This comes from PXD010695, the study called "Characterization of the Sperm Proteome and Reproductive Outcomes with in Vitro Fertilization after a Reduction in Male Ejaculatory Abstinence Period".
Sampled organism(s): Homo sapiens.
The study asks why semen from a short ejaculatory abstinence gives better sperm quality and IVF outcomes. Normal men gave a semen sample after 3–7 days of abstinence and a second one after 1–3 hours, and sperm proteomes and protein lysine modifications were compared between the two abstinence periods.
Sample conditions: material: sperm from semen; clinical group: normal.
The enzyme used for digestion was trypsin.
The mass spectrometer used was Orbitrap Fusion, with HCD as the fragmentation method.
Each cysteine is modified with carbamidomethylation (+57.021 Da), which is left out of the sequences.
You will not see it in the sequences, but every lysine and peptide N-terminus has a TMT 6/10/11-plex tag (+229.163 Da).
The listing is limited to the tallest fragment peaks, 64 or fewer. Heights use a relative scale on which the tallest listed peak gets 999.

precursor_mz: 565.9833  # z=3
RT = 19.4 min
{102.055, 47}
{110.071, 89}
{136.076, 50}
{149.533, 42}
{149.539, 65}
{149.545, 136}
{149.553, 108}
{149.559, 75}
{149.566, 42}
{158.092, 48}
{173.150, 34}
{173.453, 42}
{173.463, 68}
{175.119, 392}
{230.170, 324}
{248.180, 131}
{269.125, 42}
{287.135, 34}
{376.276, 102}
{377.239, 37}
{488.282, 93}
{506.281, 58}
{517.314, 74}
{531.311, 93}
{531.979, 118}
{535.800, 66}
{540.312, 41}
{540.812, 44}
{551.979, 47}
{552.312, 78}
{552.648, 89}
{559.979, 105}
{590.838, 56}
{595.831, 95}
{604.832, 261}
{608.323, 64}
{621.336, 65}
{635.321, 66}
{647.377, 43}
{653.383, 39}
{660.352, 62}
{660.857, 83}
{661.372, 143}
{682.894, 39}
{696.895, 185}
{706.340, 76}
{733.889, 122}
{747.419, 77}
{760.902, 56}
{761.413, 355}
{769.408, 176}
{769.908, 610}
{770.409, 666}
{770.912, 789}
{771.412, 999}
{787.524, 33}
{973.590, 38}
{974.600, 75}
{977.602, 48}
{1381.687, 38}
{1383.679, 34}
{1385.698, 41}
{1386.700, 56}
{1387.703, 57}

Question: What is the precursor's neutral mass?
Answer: 1694.928 Da; that is (m/z − 1.00728) times 3.

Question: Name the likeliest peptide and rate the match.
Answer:
- FEESKELAER	0.99

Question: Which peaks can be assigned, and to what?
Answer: y1+ (175.12); b9++ (761.41); whole tag (230.17); b6++ (604.83); b8++ (696.90); b7++ (661.37); p-H2O+++ (559.98); y8++ (595.83); y7++ (531.31); y4+ (488.28); y9++ 13C (660.86); b3+ (635.32); y9++ (660.35); b2+ (506.28); y1-NH3+ (158.09); imm(E) (102.06); b5++ 13C (540.81); b5++ (540.31); b1+ (377.24); y2-NH3+ (287.14)

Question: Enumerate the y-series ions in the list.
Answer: y1, y4, y7, y8 and y9.